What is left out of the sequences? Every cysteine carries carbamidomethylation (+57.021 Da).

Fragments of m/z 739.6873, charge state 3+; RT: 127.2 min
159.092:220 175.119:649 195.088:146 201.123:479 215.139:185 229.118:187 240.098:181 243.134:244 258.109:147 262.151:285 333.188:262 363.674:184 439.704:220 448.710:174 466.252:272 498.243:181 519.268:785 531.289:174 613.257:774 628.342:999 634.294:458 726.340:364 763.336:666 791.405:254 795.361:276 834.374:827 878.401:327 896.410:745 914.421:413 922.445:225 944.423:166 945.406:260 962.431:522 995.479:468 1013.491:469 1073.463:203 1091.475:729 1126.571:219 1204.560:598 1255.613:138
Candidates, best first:
1) HGTSTELSTVLEQAEDWASR, near certain
PTMs: none
Formula: C93H145N27O36
Calculated mass: 2216.0346 Da
Intensity explained: 82%
Backbone bonds with an ion: 14 of 19
From protein: Dysferlin, limb girdle muscular dystrophy 2B (autosomal recessive) (dysf, A0A8C4H4J8)
Position in protein: 777-796
Neutral mass: 2216.040 Da
What each peak is:
  159.092 immonium W
  175.119 y1
  195.088 b2
  201.123 internal-LS
  215.139 internal-EL-28
  240.098 internal-EQ-18
  243.134 internal-EL
  258.109 internal-EQ
  262.151 y2
  333.188 y3
  363.674 b7^2+
  448.710 b9-18^2+
  498.243 b10-18^2+
  519.268 y4
  613.257 b6
  634.294 y5
  726.340 b7
  763.336 y6
  795.361 b8-18
  834.374 y7
  896.410 b9-18
  914.421 b9
  944.423 y8-18
  945.406 y8-17
  962.431 y8
  995.479 b10-18
  1013.491 b10
  1073.463 y9-18
  1091.475 y9
  1126.571 b11
  1204.560 y10
  1255.613 b12

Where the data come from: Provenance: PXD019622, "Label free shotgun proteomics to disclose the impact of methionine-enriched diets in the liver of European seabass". The biological material was derived from Dicentrarchus labrax. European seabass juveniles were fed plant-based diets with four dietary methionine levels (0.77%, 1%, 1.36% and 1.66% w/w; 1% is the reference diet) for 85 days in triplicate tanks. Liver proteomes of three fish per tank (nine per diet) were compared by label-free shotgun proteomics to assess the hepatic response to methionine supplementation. Experimental condition: material: liver; time: 85 days of feeding. For digestion, trypsin was used. The mass spectrometer used for acquisition was Q Exactive.